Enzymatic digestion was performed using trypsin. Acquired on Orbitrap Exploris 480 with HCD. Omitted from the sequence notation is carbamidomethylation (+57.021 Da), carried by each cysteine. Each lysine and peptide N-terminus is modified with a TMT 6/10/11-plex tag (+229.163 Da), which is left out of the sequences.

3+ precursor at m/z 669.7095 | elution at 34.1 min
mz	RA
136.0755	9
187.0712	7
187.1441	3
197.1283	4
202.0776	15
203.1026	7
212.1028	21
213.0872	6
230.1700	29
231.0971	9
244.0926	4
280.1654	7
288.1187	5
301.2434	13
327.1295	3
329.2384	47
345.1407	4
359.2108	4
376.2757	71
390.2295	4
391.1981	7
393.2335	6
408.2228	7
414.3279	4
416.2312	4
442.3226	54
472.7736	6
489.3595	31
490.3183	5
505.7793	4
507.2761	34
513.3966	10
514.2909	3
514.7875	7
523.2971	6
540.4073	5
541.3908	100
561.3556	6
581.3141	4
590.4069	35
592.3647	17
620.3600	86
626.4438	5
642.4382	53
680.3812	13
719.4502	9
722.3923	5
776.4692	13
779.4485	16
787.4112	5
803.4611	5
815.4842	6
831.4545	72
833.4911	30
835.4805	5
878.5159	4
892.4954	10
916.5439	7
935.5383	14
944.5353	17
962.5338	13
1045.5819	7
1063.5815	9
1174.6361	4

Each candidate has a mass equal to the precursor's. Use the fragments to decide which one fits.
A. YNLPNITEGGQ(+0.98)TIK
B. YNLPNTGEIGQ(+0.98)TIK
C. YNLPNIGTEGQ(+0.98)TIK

Pick A, YNLPNITEGGQ(+0.98)TIK.

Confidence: secure
Fragment annotation: b_3 = 620.3600, b_5 = 831.4545, y_1 = 376.2757, y_3 = 590.4069, b_2 = 507.2761, y_2 = 489.3595, y_6 = 833.4911, whole tag = 230.1700, internal PN = 212.1028, a_3 = 592.3647, b_6 = 944.5353, y_7 = 962.5338, y_5 = 776.4692, y_8 = 1063.5815, y_4 = 719.4502, internal TE = 231.0971, imm(Y) = 136.0755, internal EG = 187.0712, b_7 = 1045.5819, internal TE-CO = 203.1026, a_6 = 916.5439, y_6-H2O = 815.4842, internal TE-H2O = 213.0872, b_1 = 393.2335, internal TEG = 288.1187, a_5 = 803.4611, internal EGG = 244.0926, internal TEGG = 345.1407, b_8 = 1174.6361